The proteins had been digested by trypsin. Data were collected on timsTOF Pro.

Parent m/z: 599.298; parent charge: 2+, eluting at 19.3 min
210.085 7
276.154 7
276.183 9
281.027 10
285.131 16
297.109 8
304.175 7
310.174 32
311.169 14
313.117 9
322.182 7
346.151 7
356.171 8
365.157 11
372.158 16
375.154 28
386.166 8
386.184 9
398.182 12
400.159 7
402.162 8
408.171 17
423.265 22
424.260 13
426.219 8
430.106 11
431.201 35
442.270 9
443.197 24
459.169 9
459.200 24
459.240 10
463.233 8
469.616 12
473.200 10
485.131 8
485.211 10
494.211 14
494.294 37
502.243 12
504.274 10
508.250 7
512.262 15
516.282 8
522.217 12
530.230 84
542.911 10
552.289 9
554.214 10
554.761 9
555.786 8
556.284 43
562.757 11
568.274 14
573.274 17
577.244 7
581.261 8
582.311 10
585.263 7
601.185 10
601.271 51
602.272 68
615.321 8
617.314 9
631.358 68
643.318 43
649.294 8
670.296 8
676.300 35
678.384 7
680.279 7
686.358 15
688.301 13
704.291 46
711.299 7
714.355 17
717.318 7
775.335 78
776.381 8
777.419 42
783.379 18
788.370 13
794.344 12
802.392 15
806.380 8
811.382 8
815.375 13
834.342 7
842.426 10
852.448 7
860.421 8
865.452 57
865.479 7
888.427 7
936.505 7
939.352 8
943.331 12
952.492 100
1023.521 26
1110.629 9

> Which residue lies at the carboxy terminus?
Lysine [K].

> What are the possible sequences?
  SSASSFHAIYK: confident

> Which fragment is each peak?
310.174 -> y2 | 356.171 -> internal-FHA | 402.162 -> b5-H2O | 423.265 -> y3 | 459.200 -> internal-SSFH | 494.294 -> y4 | 512.262 -> y9 2+ | 555.786 -> y10 2+ | 631.358 -> y5 | 676.300 -> a7 | 704.291 -> b7 | 775.335 -> b8 | 860.421 -> a9 | 865.452 -> y7 | 888.427 -> b9 | 952.492 -> y8 | 1023.521 -> y9

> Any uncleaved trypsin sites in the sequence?
Missed sites: 0.

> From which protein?
Vitellogenin (vtg1, Q92093, Oncorhynchus mykiss), residues 1166 to 1176; number of other genes with the same peptide: 23.

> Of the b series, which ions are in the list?
b7, b8 and b9.